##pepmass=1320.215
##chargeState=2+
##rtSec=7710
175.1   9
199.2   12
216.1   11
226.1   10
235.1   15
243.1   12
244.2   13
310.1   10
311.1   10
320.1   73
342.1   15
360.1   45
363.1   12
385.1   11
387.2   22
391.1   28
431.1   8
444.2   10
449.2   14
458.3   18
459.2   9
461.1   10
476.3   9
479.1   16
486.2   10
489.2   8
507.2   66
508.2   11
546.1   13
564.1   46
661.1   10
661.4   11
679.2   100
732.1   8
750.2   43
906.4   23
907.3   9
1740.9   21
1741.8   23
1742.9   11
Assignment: IQSGELSAIPHQLIMDKIYDVLR (toss-up, 60%)
Observed mass: 2638.415 Da
Fragment matches: 175.1 y1 | 387.2 y3 | 906.4 y7 | 1740.9 y14 | 311.1 b3-H2O | 907.3 y7 M+1 | 1741.8 y14 M+1

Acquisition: Sample organism: Escherichia coli. The study compares the proteome of an ancestral methanol-dependent Escherichia coli strain (BW25113 ΔfrmA ΔtpiA expressing mdh, hps and phi) grown on methanol plus pyruvate with that of an evolved synthetic methylotroph grown on methanol alone. Five biological replicate cultures per strain were harvested at mid-exponential phase and analysed by label-free proteomics. Sample details: material: cells. Protease: trypsin. The instrument in this experiment was Orbitrap Fusion Lumos. Fragments were measured at unit resolution, so match them within 0.5 m/z.